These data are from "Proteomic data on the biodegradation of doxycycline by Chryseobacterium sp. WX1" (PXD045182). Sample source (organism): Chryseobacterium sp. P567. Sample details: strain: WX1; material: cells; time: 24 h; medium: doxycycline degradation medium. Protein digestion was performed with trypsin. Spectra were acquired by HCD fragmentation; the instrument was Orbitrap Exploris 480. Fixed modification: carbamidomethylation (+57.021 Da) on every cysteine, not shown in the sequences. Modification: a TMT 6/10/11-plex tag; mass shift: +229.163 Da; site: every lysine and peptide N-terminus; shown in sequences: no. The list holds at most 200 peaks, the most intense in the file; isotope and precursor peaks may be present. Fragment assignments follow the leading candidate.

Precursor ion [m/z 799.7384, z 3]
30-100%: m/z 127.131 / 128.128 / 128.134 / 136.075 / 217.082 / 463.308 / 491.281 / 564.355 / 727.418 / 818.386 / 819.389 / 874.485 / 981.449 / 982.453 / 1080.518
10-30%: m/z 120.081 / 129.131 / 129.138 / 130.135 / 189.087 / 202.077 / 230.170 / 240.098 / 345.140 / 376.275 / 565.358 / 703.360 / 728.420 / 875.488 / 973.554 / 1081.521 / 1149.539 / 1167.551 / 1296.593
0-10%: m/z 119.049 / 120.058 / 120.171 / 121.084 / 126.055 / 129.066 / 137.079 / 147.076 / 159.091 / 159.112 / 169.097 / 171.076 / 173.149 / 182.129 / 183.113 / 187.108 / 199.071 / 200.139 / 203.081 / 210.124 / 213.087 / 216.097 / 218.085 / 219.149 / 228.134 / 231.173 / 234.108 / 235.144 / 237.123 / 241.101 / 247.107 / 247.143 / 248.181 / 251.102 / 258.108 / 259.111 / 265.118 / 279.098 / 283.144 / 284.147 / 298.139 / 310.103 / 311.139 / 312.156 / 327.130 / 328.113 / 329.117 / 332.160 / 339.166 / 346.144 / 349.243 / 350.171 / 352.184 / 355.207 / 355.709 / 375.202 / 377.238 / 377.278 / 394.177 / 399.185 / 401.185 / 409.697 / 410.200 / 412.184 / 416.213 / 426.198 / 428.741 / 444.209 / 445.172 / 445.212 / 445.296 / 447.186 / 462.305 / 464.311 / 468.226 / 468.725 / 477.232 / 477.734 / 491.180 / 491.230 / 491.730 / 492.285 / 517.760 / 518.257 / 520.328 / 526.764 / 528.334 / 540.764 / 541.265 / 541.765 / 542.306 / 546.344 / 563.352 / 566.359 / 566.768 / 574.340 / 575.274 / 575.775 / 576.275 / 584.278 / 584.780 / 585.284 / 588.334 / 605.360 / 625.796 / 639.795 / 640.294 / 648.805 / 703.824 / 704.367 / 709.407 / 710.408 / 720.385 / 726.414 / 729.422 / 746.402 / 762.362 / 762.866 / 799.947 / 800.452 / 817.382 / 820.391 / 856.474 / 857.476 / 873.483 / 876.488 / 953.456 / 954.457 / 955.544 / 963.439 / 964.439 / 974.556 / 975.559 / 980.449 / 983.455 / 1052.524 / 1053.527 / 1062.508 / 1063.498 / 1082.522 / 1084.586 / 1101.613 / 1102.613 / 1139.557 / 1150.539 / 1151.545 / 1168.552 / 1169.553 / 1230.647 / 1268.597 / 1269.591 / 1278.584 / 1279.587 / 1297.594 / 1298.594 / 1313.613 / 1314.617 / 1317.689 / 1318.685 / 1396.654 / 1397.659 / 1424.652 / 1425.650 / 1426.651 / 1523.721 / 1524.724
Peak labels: y1 +K = 376.275, y2 +S = 463.308, y3 +T = 564.355, y4 +Y = 727.418, y5 +F = 874.485, y6 +V = 973.554, y7 +Q = 1101.613, y8 +E = 1230.647, y9 +S = 1317.689, b1 +F = 377.238, b2 +N = 491.281, b3 +P = 588.334, b4 +D = 703.360, b5 +D = 818.386, b6 +Y = 981.449, b7 +V = 1080.518, b8 +S = 1167.551, b9 +E = 1296.593, b10 +Q = 1424.652, b11 +V = 1523.721, y2-H2O = 445.296, y3-H2O = 546.344, y4-H2O = 709.407, y4-H2O^2 = 355.207, y5-H2O = 856.474, y5-H2O^2 = 428.741, y6-H2O = 955.544, y7-NH3 = 1084.586, y7-H2O^2 = 542.306, b6-H2O = 963.439, b7-H2O = 1062.508, b7-NH3 = 1063.498, b8-H2O = 1149.539, b9-H2O = 1278.584, a1 = 349.243, a6 = 953.456, a7 = 1052.524, a8 = 1139.557, a9 = 1268.597, a10 = 1396.654, internal VS-CO = 159.112, internal VS-H2O = 169.097, internal TS-H2O = 171.076, internal VS = 187.108, internal TS = 189.087, internal SE-H2O = 199.071, internal QV-CO = 200.139, internal PD = 213.087, internal SE = 217.082, internal VF-CO = 219.149, internal QV = 228.134, internal YT-CO = 237.123, internal EQ-H2O = 240.098, internal YT-H2O = 247.107, internal VF = 247.143, internal DY-CO = 251.102, internal EQ = 258.108, internal YT = 265.118, internal DY = 279.098, internal FY-CO = 283.144, internal FY = 311.139, internal NPD = 327.130, internal PDD = 328.113, internal YVS-H2O = 332.160, internal SEQ = 345.140, internal YVS = 350.171, internal QVF = 375.202, internal FYT-H2O = 394.177, internal FYT = 412.184, internal VSEQ = 444.209, internal PDDY = 491.180, F immonium = 120.081, Y immonium = 136.075, tag ion = 230.170, reporter ion = 127.131, reporter ion = 128.128, reporter ion = 128.134, reporter ion = 129.131, reporter ion = 129.138, reporter ion = 130.135, F immonium M+1 = 121.084, Y immonium M+1 = 137.079, internal SE M+1 = 218.085, tag ion M+1 = 231.173, internal EQ-H2O M+1 = 241.101, internal EQ M+1 = 259.111, internal FY-CO M+1 = 284.147, internal PDD M+1 = 329.117, internal SEQ M+1 = 346.144, y4-H2O^2 M+1 = 355.709, y1 M+1 = 377.278, internal VSEQ M+1 = 445.212, y2 M+1 = 464.311, b2 M+1 = 492.285, y3 M+1 = 565.358, y3 M+2 = 566.359, b4 M+1 = 704.367, y4-H2O M+1 = 710.408, y4 M+1 = 728.420, y4 M+2 = 729.422, b5 M+1 = 819.389, b5 M+2 = 820.391, y5-H2O M+1 = 857.476, y5 M+1 = 875.488, y5 M+2 = 876.488, a6 M+1 = 954.457, b6-H2O M+1 = 964.439, y6 M+1 = 974.556, y6 M+2 = 975.559, b6 M+1 = 982.453, b6 M+2 = 983.455, a7 M+1 = 1053.527, b7 M+1 = 1081.521, b7 M+2 = 1082.522, y7 M+1 = 1102.613, b8-H2O M+1 = 1150.539, b8-H2O M+2 = 1151.545, b8 M+1 = 1168.552, b8 M+2 = 1169.553, a9 M+1 = 1269.591, b9-H2O M+1 = 1279.587, b9 M+1 = 1297.594, b9 M+2 = 1298.594, y9 M+1 = 1318.685, a10 M+1 = 1397.659, b10 M+1 = 1425.650, b10 M+2 = 1426.651, b11 M+1 = 1524.724
Shortlist:
- FNPDDYVSEQVFYTSK, probability 0.99
Mods: only the fixed ones
Calculated monoisotopic mass: 2396.1942 Da
Precursor mass error: -0.3 ppm
Share of listed intensity explained: 88%
Cleavages seen: 15 of 15
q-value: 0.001
Neutral mass: 2396.193 Da
Order not fixed by the main ion series: none